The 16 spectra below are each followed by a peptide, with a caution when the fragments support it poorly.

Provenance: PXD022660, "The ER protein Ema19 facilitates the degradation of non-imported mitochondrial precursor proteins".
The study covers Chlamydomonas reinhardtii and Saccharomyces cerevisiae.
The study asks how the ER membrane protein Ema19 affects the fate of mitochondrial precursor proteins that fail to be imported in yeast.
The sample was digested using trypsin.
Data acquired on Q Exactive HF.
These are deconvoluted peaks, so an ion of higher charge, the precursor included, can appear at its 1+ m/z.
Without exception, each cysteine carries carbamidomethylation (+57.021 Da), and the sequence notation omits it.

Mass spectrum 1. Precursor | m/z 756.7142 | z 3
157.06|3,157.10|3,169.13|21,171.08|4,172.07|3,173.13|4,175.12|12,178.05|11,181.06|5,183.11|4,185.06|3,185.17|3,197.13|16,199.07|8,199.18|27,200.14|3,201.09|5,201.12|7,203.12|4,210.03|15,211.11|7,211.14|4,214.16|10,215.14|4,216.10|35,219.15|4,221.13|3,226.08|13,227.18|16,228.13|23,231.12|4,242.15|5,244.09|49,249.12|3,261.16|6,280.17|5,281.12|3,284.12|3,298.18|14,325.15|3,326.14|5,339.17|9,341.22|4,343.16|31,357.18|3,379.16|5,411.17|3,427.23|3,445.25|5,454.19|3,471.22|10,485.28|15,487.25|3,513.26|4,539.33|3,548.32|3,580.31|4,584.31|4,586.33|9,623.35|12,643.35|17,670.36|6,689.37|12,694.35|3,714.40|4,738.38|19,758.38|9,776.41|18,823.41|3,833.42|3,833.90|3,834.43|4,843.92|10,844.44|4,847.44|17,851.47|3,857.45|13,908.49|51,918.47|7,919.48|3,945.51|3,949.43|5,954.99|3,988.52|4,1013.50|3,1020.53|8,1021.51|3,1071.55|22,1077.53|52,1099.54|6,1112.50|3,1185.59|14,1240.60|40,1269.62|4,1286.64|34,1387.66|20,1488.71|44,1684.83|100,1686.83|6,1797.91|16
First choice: NEVQIPVTFYGYVDRPEGGK
Confidence: 0.99
Theoretical neutral mass: 2267.1222 Da | Precursor error: -0.7 ppm
Annotated peaks: internal-PV-CO 169.13, internal-VT-CO 173.13, internal-VT-H2O 183.11, internal-PV 197.13, internal-VQ-CO 200.14, internal-VT 201.12, internal-IP 211.14, internal-QI-CO 214.16, a2 216.10, internal-TF-CO 221.13, b2-H2O 226.08, internal-VQ 228.13, internal-QI 242.15, b2 244.09, internal-TF 249.12, y3 261.16, internal-PVT-H2O 280.17, internal-PEG 284.12, internal-PVT 298.18, b3-H2O 325.15, b3-NH3 326.14, internal-EVQ-H2O 339.17, internal-VQI 341.22, b3 343.16, internal-EVQ 357.18, internal-PVTF 445.25, b4-NH3 454.19, b4 471.22, y5 487.25, b5 584.31, y6 643.35, y12++ 694.35, y7 758.38, y15-H2O++ 833.90, y8 857.45, y17-NH3++ 954.99, y10 1077.53, y11 1240.60, y12 1387.66, y13 1488.71, y15 1684.83, y16 1797.91

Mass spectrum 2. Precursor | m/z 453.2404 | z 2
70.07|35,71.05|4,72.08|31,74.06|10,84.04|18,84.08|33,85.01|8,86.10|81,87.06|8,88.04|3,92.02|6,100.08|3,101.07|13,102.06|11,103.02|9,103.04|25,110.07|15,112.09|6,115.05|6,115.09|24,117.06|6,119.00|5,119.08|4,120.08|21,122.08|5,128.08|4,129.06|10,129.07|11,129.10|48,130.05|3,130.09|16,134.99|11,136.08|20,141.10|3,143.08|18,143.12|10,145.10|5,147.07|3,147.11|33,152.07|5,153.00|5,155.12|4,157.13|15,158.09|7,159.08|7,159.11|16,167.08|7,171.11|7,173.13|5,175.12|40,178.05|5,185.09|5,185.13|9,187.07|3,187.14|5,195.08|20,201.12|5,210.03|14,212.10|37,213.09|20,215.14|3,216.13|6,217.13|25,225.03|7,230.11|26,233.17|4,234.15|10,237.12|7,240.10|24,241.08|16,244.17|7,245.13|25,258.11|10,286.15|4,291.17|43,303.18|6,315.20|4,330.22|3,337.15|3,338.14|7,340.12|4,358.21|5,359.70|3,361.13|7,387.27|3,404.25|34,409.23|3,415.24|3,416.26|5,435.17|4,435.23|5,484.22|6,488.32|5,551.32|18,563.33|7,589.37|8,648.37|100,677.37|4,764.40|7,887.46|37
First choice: QEPFIGSK
Confidence: 0.99
Theoretical neutral mass: 904.4654 Da | Precursor error: +0.9 ppm
Annotated peaks: P immonium 70.07, E-H2O immonium 84.04, K-NH3 immonium 84.08, L/I immonium 86.10, a1 101.07, E immonium 102.06, F immonium 120.08, y1-H2O 129.10, y1-NH3 130.09, y1 147.11, y2-H2O 216.13, a2 230.11, y2 234.15, b2-H2O 240.10, b2-NH3 241.08, b2 258.11, y3 291.17, b3-H2O 337.15, b3-NH3 338.14, internal-PFI 358.21, y4 404.25, internal-PFIG 415.24, b4-H2O 484.22, y5 551.32, y6 648.37

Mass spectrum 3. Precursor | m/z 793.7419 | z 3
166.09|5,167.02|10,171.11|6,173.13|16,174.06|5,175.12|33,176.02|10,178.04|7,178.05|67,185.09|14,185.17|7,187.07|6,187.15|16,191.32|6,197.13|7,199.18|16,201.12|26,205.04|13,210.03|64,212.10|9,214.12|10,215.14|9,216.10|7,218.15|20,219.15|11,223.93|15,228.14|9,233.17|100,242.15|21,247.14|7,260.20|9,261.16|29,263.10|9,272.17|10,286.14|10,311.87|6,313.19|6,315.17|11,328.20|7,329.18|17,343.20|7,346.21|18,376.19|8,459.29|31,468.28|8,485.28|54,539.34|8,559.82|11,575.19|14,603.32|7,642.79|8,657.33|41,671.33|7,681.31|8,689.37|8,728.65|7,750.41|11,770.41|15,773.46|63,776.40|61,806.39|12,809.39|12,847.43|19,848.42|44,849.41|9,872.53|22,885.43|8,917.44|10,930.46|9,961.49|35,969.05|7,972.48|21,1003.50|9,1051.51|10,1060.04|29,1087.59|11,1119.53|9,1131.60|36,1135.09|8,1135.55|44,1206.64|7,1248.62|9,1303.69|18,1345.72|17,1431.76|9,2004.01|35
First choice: LFDGSGEEIKTDSQVSNIIQAK
Confidence: 0.90
Theoretical neutral mass: 2378.1965 Da | Precursor error: +3.1 ppm
Annotated peaks: y2-NH3 201.12, y2 218.15, a2 233.17, b2 261.16, internal-IQA 313.19, internal-SQV 315.17, y3-H2O 328.20, y3-NH3 329.18, y3 346.21, b3 376.19, y4 459.29, b13-H2O++ 681.31, y7 773.46, y8 872.53, y20-NH3++ 1051.51, y20++ 1060.04, y10 1087.59, y12 1303.69, y13 1431.76, y19 2004.01

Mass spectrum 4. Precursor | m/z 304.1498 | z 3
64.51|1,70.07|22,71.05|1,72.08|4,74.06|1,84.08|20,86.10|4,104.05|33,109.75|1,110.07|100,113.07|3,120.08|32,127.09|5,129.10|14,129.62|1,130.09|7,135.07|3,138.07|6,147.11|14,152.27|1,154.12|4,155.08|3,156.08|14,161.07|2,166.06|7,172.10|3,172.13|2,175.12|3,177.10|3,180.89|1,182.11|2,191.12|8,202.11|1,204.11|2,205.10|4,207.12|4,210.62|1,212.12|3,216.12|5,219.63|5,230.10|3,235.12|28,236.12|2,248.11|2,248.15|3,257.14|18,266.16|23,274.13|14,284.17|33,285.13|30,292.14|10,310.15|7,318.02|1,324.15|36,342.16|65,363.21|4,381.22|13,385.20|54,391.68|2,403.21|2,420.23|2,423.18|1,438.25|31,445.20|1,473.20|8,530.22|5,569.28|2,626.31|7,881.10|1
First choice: HFGMGPHK
Confidence: 0.99
Theoretical neutral mass: 909.4279 Da | Precursor error: -0.4 ppm
Annotated peaks: P immonium 70.07, y1++ 74.06, K-NH3 immonium 84.08, M immonium 104.05, H immonium 110.07, F immonium 120.08, internal-GP-CO 127.09, y1-H2O 129.10, y1-NH3 130.09, y1 147.11, internal-GP 155.08, internal-FG-CO 177.10, y3++ 191.12, internal-FG 205.10, internal-PH-CO 207.12, y4++ 219.63, internal-PH 235.12, a2 257.14, y2-H2O 266.16, y2 284.17, b2 285.13, internal-GPH 292.14, b3-H2O 324.15, b3 342.16, y3-H2O 363.21, y3 381.22, y4-H2O 420.23, internal-MGPH 423.18, y4 438.25, a4 445.20, b4 473.20, b5 530.22, y5 569.28, y6 626.31

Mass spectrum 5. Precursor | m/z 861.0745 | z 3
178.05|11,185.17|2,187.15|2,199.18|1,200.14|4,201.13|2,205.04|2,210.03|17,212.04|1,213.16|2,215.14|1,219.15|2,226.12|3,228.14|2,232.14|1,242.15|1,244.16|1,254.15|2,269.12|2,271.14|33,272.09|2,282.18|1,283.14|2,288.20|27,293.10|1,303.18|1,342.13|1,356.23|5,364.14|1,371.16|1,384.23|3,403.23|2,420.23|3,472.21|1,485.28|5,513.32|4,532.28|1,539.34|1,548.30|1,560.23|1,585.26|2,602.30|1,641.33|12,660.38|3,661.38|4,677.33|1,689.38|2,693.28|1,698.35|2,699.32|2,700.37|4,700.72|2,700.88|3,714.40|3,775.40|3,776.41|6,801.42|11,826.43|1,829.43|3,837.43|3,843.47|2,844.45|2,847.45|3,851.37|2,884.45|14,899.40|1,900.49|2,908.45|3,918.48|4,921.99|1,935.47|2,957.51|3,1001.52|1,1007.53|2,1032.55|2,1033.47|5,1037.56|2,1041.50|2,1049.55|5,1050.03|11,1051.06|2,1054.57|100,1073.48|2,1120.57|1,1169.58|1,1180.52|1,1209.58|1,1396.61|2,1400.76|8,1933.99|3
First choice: DSSGSIDKNEFM[Oxidation]SIPGVSSNPLAGR
Confidence: 0.90
Theoretical neutral mass: 2580.2126 Da | Precursor error: -4.2 ppm
Annotated peaks: y2 232.14, internal-LAG 242.15, internal-PGV 254.15, b3-H2O 272.09, internal-PLA 282.18, y3 303.18, y5 513.32, y7 714.40, y8 801.42, y9 900.49, y10 957.51, y11-NH3 1037.56, y11 1054.57, b11 1180.52

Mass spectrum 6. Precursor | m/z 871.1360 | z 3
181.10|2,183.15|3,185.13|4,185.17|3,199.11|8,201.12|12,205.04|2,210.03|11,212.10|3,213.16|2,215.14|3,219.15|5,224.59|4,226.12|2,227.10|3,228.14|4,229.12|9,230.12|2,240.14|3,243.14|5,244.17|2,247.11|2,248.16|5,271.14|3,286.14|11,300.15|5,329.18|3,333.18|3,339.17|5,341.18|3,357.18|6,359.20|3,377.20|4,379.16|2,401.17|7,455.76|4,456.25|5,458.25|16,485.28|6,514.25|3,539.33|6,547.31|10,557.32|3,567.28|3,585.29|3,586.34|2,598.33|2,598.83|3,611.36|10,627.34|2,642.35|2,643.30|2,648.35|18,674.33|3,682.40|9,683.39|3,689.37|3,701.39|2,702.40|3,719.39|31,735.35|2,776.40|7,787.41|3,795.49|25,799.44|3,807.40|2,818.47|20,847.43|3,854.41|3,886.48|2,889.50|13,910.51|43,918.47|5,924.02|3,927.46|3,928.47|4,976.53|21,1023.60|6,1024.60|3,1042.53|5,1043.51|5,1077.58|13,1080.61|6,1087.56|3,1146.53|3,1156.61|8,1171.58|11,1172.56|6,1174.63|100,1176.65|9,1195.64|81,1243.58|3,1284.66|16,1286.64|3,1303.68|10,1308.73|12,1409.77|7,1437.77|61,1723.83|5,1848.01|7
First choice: IRNVQAIDLGDIEPTSAVATGIETK
Confidence: 0.99
Theoretical neutral mass: 2610.3865 Da | Precursor error: -0.1 ppm
Annotated peaks: internal-PT-H2O 181.10, internal-AI 185.13, internal-PT 199.11, internal-ID-CO 201.12, internal-IE-CO 215.14, internal-EP 227.10, internal-VQ 228.14, internal-ID 229.12, internal-IE 243.14, y2 248.16, internal-DLG 286.14, internal-AID 300.15, internal-SAVA 329.18, internal-PTSA 357.18, y3-H2O 359.20, y3 377.20, internal-DLGD 401.17, b8++ 455.76, internal-PTSAV 456.25, y5 547.31, b11++ 598.33, b5 611.36, y6 648.35, b6 682.40, y7-H2O 701.39, y7 719.39, b7 795.49, y8 818.47, y9 889.50, b8 910.51, y10 976.53, b9 1023.60, y11 1077.58, b10 1080.61, y12-H2O 1156.61, y12 1174.63, b11 1195.64, y13-NH3 1286.64, y13 1303.68, b12 1308.73, a13 1409.77, b13 1437.77

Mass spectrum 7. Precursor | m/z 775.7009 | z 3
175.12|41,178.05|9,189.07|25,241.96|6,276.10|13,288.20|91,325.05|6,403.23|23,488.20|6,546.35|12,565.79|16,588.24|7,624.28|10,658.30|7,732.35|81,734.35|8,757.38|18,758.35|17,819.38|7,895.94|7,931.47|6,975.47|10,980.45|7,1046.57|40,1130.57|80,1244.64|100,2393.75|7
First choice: MGSTSATSKENTPEQDDVATKK
Confidence: 0.90
Theoretical neutral mass: 2324.0802 Da | Precursor error: +0.3 ppm
Annotated peaks: b2 189.07, b3 276.10, y5 546.35, y10++ 565.79, y16++ 895.94, y17++ 931.47, b10 980.45, y10 1130.57

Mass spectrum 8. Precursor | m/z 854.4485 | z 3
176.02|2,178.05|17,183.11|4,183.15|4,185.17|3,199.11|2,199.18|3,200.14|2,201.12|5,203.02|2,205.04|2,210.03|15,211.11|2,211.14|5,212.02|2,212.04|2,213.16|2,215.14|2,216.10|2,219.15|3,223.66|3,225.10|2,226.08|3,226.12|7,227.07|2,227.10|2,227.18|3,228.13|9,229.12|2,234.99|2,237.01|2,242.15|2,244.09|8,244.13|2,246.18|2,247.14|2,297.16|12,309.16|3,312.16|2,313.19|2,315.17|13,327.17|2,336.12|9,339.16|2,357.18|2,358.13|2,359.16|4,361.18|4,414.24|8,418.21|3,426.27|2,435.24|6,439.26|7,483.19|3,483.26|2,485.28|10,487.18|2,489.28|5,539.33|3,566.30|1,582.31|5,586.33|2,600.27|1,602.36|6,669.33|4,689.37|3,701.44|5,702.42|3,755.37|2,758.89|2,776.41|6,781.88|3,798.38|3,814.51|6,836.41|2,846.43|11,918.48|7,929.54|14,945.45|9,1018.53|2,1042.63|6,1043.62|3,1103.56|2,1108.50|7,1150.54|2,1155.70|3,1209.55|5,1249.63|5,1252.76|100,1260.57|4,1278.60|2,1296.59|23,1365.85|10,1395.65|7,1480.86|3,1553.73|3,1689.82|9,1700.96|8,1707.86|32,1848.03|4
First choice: INENENFGYDIPLLDIVLKADR
Confidence: 0.99
Theoretical neutral mass: 2560.3173 Da | Precursor error: +2.5 ppm
Annotated peaks: a2 200.14, b2-NH3 211.11, b2 228.13, internal-KAD 315.17, internal-GYD 336.12, b3-H2O 339.16, b3 357.18, internal-NEN 358.13, y3 361.18, internal-DIPL 439.26, internal-FGYD 483.19, internal-NENE 487.18, y4 489.28, y5 602.36, y6 701.44, y7 814.51, y8 929.54, y9 1042.63, y11 1252.76, y12 1365.85, y13 1480.86, y15 1700.96, y16 1848.03

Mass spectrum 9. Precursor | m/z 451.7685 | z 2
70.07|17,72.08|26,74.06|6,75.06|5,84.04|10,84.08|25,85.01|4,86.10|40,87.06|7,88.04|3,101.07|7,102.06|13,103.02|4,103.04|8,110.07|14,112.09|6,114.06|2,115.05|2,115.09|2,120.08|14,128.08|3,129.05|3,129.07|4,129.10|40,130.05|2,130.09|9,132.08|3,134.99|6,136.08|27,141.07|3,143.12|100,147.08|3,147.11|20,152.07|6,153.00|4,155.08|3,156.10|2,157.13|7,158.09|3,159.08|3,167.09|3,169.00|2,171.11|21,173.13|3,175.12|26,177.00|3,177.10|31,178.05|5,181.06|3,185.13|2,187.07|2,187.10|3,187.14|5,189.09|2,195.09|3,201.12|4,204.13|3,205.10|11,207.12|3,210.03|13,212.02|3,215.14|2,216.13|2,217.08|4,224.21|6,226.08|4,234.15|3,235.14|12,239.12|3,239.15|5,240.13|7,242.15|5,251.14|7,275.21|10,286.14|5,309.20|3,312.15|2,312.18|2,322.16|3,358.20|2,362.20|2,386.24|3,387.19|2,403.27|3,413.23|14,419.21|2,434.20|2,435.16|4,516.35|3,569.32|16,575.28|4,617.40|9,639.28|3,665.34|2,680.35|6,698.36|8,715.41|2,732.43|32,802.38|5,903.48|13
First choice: GIDTLQKK
Confidence: 0.99
Theoretical neutral mass: 901.5233 Da | Precursor error: -0.9 ppm
Annotated peaks: T immonium 74.06, Q-NH3 immonium 84.04, K-NH3 immonium 84.08, L/I immonium 86.10, D immonium 88.04, Q immonium 101.07, y1-H2O 129.10, y1-NH3 130.09, a2 143.12, y1 147.11, b2 171.11, y2 275.21, b3 286.14, y5++ 309.20, y6-NH3++ 358.20, y3-NH3 386.24, b4 387.19, y3 403.27, y4 516.35, y5 617.40, y6 732.43

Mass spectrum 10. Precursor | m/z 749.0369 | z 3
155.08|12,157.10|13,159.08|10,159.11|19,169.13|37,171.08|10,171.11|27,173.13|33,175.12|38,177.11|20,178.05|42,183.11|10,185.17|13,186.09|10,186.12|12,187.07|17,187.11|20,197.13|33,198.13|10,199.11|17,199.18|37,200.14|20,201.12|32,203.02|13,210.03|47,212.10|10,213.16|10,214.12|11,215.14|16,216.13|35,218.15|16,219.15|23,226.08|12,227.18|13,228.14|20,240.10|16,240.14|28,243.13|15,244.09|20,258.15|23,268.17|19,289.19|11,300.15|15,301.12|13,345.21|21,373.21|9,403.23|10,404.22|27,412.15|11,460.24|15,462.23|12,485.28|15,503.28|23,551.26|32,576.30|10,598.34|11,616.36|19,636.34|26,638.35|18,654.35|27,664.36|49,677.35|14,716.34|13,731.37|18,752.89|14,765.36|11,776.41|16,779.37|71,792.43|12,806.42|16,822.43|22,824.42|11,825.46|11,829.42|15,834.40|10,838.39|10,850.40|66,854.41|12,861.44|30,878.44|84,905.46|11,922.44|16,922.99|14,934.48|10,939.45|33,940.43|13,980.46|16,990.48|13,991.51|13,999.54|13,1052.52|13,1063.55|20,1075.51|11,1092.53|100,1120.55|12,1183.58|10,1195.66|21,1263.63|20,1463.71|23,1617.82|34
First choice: TPTPVSAPATGSSTENMLDQLK
Confidence: 0.90
Theoretical neutral mass: 2244.0944 Da | Precursor error: -2.5 ppm
Annotated peaks: a2 171.11, b2 199.11, b3 300.15, y4-H2O 485.28, y4 503.28, y5 616.36, b7-H2O 636.34, b7 654.35, b9 822.43, y7 861.44, b10-H2O 905.46, y8 990.48, y21-H2O++ 1063.55

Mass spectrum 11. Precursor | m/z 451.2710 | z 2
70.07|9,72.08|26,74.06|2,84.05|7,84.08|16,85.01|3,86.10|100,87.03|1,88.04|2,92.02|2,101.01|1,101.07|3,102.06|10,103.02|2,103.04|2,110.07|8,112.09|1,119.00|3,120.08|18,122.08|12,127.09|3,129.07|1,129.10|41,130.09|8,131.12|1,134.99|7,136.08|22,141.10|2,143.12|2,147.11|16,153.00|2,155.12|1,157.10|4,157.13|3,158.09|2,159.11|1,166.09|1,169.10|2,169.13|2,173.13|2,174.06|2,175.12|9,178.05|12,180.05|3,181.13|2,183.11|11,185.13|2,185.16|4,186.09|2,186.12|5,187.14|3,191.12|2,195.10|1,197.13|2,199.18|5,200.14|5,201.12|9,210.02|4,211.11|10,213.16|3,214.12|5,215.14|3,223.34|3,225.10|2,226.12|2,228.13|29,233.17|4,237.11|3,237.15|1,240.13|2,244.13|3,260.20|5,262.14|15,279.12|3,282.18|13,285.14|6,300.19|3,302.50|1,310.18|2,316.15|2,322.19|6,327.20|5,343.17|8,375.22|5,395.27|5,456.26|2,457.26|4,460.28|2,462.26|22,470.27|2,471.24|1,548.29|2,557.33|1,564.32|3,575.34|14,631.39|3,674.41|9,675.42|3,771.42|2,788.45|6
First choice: LNVLSLDK
Confidence: 0.98
Theoretical neutral mass: 900.5280 Da | Precursor error: -0.6 ppm
Annotated peaks: V immonium 72.08, K-NH3 immonium 84.08, L/I immonium 86.10, D immonium 88.04, y1-H2O 129.10, y1-NH3 130.09, y1 147.11, internal-LS-CO 173.13, internal-LS-H2O 183.11, internal-VL-CO 185.16, internal-NV-CO 186.12, a2 200.14, internal-LS 201.12, b2-NH3 211.11, internal-VL 213.16, internal-NV 214.12, b2 228.13, y2-H2O 244.13, y2 262.14, internal-VLS-H2O 282.18, internal-VLS 300.19, b3-NH3 310.18, internal-SLD 316.15, b3 327.20, y3 375.22, y4 462.26, y5-H2O 557.33, y5 575.34, y6 674.41, y7-NH3 771.42, y7 788.45

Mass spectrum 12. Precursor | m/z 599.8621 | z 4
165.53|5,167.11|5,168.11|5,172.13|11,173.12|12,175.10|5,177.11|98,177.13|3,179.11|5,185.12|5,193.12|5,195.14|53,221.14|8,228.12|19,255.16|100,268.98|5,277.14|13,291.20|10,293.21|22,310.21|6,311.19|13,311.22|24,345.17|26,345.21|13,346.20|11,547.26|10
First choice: unknown

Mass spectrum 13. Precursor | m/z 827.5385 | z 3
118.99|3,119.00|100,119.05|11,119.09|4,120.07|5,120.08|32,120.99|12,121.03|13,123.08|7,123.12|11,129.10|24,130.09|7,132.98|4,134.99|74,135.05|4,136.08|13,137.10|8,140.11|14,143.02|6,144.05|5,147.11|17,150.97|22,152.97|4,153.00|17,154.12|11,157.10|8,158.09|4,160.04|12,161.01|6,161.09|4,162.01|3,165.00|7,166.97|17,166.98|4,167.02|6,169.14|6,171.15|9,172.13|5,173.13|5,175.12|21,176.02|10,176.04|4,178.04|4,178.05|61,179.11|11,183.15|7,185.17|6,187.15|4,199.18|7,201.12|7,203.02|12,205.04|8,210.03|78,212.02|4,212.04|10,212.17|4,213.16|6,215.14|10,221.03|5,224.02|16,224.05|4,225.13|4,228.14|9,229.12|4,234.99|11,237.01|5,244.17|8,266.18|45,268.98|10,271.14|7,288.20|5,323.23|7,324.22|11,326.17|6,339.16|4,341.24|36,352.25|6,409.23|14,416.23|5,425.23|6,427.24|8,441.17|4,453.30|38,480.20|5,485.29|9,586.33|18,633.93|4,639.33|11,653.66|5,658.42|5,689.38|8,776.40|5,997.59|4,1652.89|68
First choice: no peptide assigned

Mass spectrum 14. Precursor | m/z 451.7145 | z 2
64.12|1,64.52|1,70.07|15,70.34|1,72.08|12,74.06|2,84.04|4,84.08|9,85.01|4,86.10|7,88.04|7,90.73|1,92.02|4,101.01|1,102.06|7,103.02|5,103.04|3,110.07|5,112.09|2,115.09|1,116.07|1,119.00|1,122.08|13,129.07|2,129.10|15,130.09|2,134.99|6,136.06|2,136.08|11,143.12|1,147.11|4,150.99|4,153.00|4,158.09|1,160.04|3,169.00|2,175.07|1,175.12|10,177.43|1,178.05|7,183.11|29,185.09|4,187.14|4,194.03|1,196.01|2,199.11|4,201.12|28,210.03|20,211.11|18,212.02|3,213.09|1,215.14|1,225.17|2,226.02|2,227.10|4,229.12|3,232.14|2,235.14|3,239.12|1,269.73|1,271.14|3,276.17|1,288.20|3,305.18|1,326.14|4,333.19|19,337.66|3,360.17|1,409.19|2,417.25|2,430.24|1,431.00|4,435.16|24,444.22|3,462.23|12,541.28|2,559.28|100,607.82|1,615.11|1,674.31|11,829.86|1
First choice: EVDPEGTR
Confidence: 0.95
Theoretical neutral mass: 901.4141 Da | Precursor error: +0.4 ppm
Annotated peaks: P immonium 70.07, V immonium 72.08, T immonium 74.06, E-H2O immonium 84.04, D immonium 88.04, a1 102.06, R-NH3 immonium 112.09, y1-NH3 158.09, y1 175.12, internal-DP-CO 185.09, internal-PE-CO 199.11, a2 201.12, b2-H2O 211.11, internal-DP 213.09, internal-PE 227.10, b2 229.12, y5-H2O++ 271.14, y2 276.17, b3-H2O 326.14, y3 333.19, y6++ 337.66, y4-H2O 444.22, y4 462.23, y5-H2O 541.28, y5 559.28, y6 674.31

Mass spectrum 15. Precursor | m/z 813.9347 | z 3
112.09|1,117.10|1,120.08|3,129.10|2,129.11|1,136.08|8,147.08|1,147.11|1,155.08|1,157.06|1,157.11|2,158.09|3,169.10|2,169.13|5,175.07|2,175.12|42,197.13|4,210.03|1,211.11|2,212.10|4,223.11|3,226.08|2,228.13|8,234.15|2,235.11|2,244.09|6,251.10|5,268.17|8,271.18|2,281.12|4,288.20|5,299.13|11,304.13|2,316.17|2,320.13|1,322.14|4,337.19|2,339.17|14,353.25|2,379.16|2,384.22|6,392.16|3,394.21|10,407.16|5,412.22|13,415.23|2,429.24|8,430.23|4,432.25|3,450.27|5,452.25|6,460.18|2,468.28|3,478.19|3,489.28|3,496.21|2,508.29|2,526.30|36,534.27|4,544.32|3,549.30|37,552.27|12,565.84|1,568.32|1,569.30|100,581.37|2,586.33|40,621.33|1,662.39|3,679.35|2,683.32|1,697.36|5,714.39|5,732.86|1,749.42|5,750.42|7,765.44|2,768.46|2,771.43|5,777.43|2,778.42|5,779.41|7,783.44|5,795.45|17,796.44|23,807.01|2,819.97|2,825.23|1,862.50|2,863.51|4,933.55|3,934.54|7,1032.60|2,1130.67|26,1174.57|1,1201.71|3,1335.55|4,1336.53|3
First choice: unknown

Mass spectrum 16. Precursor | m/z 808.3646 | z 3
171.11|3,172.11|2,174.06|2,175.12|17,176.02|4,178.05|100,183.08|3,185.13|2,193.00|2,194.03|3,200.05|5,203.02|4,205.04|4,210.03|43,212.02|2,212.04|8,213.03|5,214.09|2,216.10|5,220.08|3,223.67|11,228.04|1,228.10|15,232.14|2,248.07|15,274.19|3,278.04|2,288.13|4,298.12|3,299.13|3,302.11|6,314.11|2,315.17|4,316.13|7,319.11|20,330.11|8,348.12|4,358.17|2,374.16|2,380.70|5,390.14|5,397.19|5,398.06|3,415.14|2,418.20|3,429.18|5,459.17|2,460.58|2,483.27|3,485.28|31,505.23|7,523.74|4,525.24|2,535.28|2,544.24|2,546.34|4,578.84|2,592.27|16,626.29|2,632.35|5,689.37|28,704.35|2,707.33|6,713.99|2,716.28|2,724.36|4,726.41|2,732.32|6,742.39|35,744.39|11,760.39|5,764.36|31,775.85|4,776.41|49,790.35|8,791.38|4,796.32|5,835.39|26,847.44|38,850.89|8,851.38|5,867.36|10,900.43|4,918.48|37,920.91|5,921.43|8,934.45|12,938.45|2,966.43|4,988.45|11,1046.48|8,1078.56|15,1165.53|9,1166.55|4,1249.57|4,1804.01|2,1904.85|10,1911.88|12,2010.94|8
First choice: unknown